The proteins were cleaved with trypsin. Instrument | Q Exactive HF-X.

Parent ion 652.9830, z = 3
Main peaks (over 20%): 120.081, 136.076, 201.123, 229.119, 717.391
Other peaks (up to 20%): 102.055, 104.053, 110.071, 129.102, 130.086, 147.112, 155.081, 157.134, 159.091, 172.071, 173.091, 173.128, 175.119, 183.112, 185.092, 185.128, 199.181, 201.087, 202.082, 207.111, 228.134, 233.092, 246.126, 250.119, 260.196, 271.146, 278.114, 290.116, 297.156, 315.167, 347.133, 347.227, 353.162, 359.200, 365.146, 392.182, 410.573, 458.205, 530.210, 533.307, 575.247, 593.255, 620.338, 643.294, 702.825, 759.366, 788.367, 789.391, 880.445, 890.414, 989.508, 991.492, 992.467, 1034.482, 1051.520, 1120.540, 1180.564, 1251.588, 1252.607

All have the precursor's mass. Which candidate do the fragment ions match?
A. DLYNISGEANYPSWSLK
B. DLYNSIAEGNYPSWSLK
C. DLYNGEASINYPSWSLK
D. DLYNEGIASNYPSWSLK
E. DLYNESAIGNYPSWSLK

B, i.e. DLYNSIAEGNYPSWSLK.

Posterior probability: 99%
Peak assignments:
102.055 Imm-E
129.102 y1-H2O
130.086 y1-NH3
136.076 Imm-Y
147.112 y1
157.134 int. IA-CO
159.091 Imm-W
172.071 int. GN
173.091 int. AE-CO
185.092 int. PS
185.128 int. IA
201.087 int. AE
201.123 a2
202.082 int. NS
229.119 b2
250.119 int. YN-CO
260.196 y2
278.114 int. YN
297.156 int. NSI-H2O
315.167 int. NSI
347.133 int. YNS-H2O
347.227 y3
359.200 y6 2+
365.146 int. YNS
392.182 b3
458.205 int. PSWS
533.307 y4
575.247 b5-H2O
593.255 b5
620.338 y5
717.391 y6
759.366 b7-H2O
880.445 y7
1034.482 y9-NH3
1051.520 y9
1180.564 y10
1251.588 y11